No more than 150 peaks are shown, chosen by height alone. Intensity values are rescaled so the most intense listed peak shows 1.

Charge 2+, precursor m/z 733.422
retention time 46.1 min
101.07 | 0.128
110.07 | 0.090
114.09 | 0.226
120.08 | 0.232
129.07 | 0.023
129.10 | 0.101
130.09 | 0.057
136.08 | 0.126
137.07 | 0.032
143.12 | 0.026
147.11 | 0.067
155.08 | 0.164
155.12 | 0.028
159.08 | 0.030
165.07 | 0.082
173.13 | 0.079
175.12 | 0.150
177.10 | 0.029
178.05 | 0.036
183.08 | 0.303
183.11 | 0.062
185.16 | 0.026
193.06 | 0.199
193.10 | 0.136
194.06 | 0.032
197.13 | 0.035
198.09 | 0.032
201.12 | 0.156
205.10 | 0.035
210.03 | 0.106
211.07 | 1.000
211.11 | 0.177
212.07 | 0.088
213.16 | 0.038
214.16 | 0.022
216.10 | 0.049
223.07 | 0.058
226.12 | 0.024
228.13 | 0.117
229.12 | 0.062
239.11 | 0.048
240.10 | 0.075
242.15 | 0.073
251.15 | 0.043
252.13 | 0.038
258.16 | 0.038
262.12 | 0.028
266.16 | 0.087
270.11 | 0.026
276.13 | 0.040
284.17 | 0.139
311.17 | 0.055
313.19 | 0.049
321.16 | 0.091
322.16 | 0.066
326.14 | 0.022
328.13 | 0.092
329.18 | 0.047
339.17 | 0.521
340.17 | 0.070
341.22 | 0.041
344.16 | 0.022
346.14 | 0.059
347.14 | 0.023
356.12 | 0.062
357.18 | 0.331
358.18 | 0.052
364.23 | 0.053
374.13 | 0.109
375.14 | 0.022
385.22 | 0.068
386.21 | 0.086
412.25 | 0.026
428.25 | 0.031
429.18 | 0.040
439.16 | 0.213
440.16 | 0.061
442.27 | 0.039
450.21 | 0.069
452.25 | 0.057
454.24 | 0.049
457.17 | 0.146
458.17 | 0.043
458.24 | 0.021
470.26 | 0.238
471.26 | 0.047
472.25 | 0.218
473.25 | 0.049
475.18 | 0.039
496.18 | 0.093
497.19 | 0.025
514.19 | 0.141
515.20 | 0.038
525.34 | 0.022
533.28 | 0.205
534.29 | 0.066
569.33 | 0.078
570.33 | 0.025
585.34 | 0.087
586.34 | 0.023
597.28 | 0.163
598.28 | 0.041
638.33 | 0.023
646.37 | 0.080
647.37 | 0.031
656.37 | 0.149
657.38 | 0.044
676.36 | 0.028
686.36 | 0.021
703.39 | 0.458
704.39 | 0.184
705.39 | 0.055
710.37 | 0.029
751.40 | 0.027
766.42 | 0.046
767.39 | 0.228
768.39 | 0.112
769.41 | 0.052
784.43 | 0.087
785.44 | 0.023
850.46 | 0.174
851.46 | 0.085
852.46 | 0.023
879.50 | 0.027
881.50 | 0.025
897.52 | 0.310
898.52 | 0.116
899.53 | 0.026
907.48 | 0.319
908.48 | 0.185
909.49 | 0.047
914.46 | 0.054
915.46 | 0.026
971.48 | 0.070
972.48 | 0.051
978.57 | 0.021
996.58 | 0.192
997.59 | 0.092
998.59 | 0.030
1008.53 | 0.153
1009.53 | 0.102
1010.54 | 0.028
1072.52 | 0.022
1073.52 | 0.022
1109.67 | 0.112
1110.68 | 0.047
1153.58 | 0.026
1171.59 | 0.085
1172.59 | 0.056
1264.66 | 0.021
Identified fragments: 147.11 -> y_1 | 284.17 -> y_2 | 385.22 -> y_3 | 472.25 -> y_4 | 585.34 -> y_5 | 656.37 -> y_6 | 784.43 -> y_7 | 897.52 -> y_8 | 996.58 -> y_9 | 1109.67 -> y_10 | 229.12 -> b_2 | 357.18 -> b_3 | 470.26 -> b_4 | 569.33 -> b_5 | 881.50 -> b_8 | 129.10 -> y_1-H2O | 130.09 -> y_1-NH3 | 266.16 -> y_2-H2O | 454.24 -> y_4-H2O | 766.42 -> y_7-H2O | 879.50 -> y_8-H2O | 978.57 -> y_9-H2O | 211.11 -> b_2-H2O | 339.17 -> b_3-H2O | 452.25 -> b_4-H2O | 114.09 -> a_1 | 201.12 -> a_2 | 329.18 -> a_3 | 442.27 -> a_4 | 313.19 -> internal LQA | 326.14 -> internal STH | 341.22 -> internal QLV | 412.25 -> internal VLQA | 428.25 -> internal SQLV | 101.07 -> immonium Q | 110.07 -> immonium H | 340.17 -> b_3-H2O isotope | 358.18 -> b_3 isotope | 471.26 -> b_4 isotope | 473.25 -> y_4 isotope | 570.33 -> b_5 isotope | 586.34 -> y_5 isotope | 657.38 -> y_6 isotope | 785.44 -> y_7 isotope | 898.52 -> y_8 isotope | 899.53 -> y_8 2nd isotope | 997.59 -> y_9 isotope | 998.59 -> y_9 2nd isotope | 1110.68 -> y_10 isotope
Proposed peptide: [Acetyl]-VSQLVLQAISTHK
Probability correct: 0.99
Mods: acetylation on the N-terminus | Matched intensity: 35% | Order not shown by the fragments: V1-S2

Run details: The sample analysed here came from Homo sapiens. The proteins were cleaved with trypsin. Fragmentation was carried out by HCD.